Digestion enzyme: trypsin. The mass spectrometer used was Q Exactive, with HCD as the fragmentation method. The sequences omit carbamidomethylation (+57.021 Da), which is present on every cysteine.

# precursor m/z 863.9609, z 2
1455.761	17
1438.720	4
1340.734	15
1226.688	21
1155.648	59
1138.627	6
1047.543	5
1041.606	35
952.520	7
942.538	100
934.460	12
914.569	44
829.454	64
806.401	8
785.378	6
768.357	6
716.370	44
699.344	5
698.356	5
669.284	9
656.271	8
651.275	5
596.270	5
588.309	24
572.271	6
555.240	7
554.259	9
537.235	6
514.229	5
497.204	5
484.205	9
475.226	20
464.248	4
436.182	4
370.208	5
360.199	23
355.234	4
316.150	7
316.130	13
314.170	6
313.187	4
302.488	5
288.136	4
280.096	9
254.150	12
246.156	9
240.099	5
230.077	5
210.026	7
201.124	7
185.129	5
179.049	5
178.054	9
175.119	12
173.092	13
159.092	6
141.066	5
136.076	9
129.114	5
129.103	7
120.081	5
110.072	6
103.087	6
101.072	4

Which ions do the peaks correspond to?
175.12: y1, 246.16: y2, 360.20: y3, 475.23: y4, 588.31: y5, 716.37: y6, 829.45: y7, 942.54: y8, 1041.61: y9, 1155.65: y10, 1226.69: y11, 1340.73: y12, 1455.76: y13, 173.09: b2, 572.27: b6, 785.38: b8, 698.36: y6-H2O, 699.34: y6-NH3, 1138.63: y10-NH3, 1438.72: y13-NH3, 254.15: b3-H2O, 484.21: b5-NH3, 554.26: b6-H2O, 555.24: b6-NH3, 669.28: b7-NH3, 768.36: b8-NH3, 201.12: int TV, 230.08: int DN, 316.15: int TVD, 355.23: int LLQ, 101.07: imm Q, 129.11: imm R

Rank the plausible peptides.
ATVDNANVLLQIDNAR
Confidence: firm
Next best: none close

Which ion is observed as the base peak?
The annotation at m/z 942.538 is y8, which stands for the last 8 residues (LLQIDNAR), charge 1+.